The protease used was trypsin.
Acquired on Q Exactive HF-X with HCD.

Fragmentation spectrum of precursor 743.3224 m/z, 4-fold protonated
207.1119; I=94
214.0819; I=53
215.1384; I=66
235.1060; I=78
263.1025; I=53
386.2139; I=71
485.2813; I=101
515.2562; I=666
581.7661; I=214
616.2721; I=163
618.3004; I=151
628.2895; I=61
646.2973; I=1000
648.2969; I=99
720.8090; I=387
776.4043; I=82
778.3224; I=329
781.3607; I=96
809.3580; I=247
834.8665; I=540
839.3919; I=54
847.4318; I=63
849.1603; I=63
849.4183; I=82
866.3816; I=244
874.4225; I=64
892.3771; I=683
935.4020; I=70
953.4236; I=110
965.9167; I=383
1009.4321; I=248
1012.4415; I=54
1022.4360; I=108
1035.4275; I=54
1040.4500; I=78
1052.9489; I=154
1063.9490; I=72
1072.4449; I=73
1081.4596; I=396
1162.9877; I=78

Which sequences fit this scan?
RSAAEMYGSSFDLDYDFQRDYYDR, probability 0.99

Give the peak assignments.
646.2973 b6; 892.3771 y13^2; 515.2562 b5; 834.8665 y12^2; 1081.4596 y17^2; 720.8090 y10^2; 965.9167 y14^2; 778.3224 y11^2; 1009.4321 y15^2; 809.3580 b7; 866.3816 b8; 581.7661 y8^2; 616.2721 y4; 1052.9489 y16^2; 618.3004 a6; 953.4236 b9; 1022.4360 b10-H2O; 781.3607 a7; 207.1119 internal SF-CO; 235.1060 internal SF; 1162.9877 y18^2; 1040.4500 b10; 1072.4449 y17-H2O^2; 386.2139 b4; 935.4020 b9-H2O; 628.2895 b6-H2O; 263.1025 internal FD

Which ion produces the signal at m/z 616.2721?
m/z 616.2721 is y4: the last 4 residues (YYDR), charge 1+.

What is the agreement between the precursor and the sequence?
Since the calculated m/z is 743.3213, the error works out to +1.4 ppm.

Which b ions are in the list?
b4, b5, b6, b7, b8, b9 and b10.